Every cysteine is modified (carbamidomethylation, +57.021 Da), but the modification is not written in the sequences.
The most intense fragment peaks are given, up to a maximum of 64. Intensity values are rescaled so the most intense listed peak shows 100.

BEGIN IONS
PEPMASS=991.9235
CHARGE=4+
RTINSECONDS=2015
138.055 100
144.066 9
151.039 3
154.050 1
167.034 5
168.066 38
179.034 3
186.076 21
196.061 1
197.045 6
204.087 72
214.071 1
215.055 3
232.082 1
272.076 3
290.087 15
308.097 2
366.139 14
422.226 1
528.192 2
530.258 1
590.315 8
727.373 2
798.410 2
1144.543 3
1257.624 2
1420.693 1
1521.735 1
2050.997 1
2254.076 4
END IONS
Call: SSLNQTYICSVAHPASSTK with an N-glycan of about 1914 Da, composition not settled, good
Observed mass: 3963.665 Da
Explained peaks: {"422.226": "y4", "590.315": "y6", "727.373": "y7", "798.410": "y8", "1144.543": "y11", "1257.624": "y12", "1420.693": "y13", "1521.735": "y14", "530.258": "b5", "138.055": "oxonium HexNAc fragment", "144.066": "oxonium HexNAc fragment", "168.066": "oxonium HexNAc-2H2O", "186.076": "oxonium HexNAc-H2O", "204.087": "oxonium HexNAc", "366.139": "oxonium HexHexNAc", "528.192": "oxonium Hex2HexNAc", "2050.997": "Y0", "2254.076": "Y1"}

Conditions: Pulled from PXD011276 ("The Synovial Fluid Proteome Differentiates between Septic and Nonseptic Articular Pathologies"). The sample was prepared from Equus caballus. Experimental condition: material: synovial fluid; health: healthy; collection: post mortem, abattoir; extract: ProteoMiner low-abundance protein enrichment, on-bead tryptic digest. Proteins were digested with trypsin. The data come from Q Exactive.